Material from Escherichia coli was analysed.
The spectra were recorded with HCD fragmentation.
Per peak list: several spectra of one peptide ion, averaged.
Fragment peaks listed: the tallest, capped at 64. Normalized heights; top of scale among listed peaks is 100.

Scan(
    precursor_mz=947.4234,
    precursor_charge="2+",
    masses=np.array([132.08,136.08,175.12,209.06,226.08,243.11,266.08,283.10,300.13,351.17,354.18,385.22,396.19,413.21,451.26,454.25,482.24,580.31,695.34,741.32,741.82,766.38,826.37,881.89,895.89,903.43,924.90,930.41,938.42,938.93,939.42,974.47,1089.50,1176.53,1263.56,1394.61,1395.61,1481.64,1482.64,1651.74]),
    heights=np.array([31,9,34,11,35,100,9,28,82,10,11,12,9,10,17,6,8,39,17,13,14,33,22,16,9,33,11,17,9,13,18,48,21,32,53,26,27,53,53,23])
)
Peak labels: 136.08 immonium Y | 175.12 y1 | 226.08 b2-NH3 | 243.11 b2 | 283.10 b3-NH3 | 300.13 b3 | 385.22 a4 | 396.19 b4-NH3 | 413.21 b4 | 451.26 y3 | 482.24 b5-H2O | 580.31 y4 | 695.34 y5 | 741.32 y13++ | 741.82 y13++ M+1 | 766.38 y6 | 826.37 y15++ | 881.89 y16-NH3++ | 903.43 y7 | 938.42 precursor-H2O++ | 938.93 precursor-H2O++ M+1 | 939.42 precursor-H2O++ M+2 | 974.47 y8 | 1089.50 y9 | 1176.53 y10 | 1263.56 y11 | 1394.61 y12 | 1395.61 y12 M+1 | 1481.64 y13 | 1482.64 y13 M+1 | 1651.74 y15
Best candidate: NQGLSMSSDAHADEYLR (99%)
Molecular formula: C77H120N24O30S | Matched intensity: 89% | Bond coverage: 14 of 16 | Order not shown by the fragments: N1-Q2, Y15-L16